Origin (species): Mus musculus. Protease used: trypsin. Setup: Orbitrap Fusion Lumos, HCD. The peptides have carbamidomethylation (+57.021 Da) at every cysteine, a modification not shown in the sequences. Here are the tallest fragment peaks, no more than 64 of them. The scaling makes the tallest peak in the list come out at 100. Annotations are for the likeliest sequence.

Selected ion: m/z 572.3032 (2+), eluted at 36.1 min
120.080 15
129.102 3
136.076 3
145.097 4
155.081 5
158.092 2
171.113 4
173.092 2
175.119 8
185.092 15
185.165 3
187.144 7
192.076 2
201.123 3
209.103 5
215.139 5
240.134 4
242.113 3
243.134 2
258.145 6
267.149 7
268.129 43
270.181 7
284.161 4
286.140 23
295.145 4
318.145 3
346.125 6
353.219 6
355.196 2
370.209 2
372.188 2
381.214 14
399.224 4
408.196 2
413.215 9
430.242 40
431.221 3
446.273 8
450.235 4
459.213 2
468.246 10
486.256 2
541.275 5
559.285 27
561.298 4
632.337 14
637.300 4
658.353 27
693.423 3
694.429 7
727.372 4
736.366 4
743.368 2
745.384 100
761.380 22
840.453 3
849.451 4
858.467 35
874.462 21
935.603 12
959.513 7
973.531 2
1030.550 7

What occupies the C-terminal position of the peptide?
The residue is arginine (R).

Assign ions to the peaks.
  175.119 y1 +R
  430.242 y4 +PTG
  559.285 y5 +E
  658.353 y6 +V
  745.384 y7 +S
  858.467 y8 +L
  959.513 y9 +T
  1030.550 y10 +A
  185.092 b2 +(ac)-AA
  286.140 b3 +T
  399.224 b4 +L
  486.256 b5 +S
  158.092 y1-NH3
  413.215 y4-NH3
  541.275 y5-H2O
  727.372 y7-H2O
  840.453 y8-H2O
  268.129 b3-H2O
  381.214 b4-H2O
  468.246 b5-H2O
  258.145 a3
  145.097 internal-AT-CO
  155.081 internal-AT-H2O
  173.092 internal-AT
  187.144 internal-TL-CO
  201.123 internal-LS
  215.139 internal-TL

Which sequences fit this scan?
* (ac)-AATLSVEPTGR (very high)

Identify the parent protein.
Peroxisomal succinyl-coenzyme A thioesterase (Acot4, Q8BWN8), residues 2 to 12 (not unique: other genes encoding it, 1).

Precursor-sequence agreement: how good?
Expected m/z 572.3039; deviation -1.1 ppm.

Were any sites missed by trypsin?
Missed sites: 0.

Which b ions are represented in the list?
b2, b3, b4 and b5.